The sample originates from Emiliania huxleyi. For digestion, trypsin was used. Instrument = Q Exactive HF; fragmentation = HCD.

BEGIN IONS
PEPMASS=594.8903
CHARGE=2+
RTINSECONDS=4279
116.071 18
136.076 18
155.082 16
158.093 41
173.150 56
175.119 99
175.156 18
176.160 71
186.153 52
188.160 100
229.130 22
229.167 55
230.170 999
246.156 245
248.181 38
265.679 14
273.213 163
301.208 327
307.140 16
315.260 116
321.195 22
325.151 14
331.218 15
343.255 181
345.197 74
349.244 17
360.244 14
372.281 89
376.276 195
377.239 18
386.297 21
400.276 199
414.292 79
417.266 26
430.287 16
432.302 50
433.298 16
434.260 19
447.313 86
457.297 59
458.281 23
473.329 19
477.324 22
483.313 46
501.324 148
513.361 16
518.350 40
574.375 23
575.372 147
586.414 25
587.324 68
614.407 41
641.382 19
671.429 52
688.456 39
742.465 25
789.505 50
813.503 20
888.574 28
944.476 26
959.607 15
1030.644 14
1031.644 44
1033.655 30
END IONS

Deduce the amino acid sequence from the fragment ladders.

For the precursor at m/z 594.8903 in charge state 2+, the neutral mass is 1187.766 Da.

y series | from C-terminus | start H2O + H+ (19.018):
y1 376.276: +357.258 = K(+229.16)
y2 447.313: +71.037 = A
y3 518.350: +71.037 = A
y4 575.372: +57.022 = G
y5 688.456: +113.084 = L/I
y6 789.505: +101.049 = T
y7 888.574: +99.069 = V
Interval from the last y ion to the full peptide (MH+): 300.20 = A with the terminal +229.16

b ions read from the N-terminal end; the starting point is a proton (1.007):
b1 301.208: +300.201 = A with the terminal +229.16
b2 400.276: +99.068 = V
b3 501.324: +101.048 = T
b4 614.407: +113.083 = L/I
b5 671.429: +57.022 = G
b6 742.465: +71.036 = A
b7 813.503: +71.038 = A
Spacing between the final b ion and MH+ minus water: 357.26 = K(+229.16)

The match is [+229.1629]-AVTIGAAK[+229.1629] (calculated mass 1187.764 Da). The masses do not tell L from I, so that choice is not read from the ladders.

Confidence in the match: very strong
Annotation:
ion	m/z
y1	376.276
y2	447.313
y3	518.350
y4	575.372
y5	688.456
y6	789.505
y7	888.574
b1	301.208
b2	400.276
b3	501.324
b4	614.407
b5	671.429
b6	742.465
b7	813.503
y2-NH3	430.287
b3-H2O	483.313
a1	273.213
a2	372.281
a3	473.329
a4	586.414
cleaved tag	230.170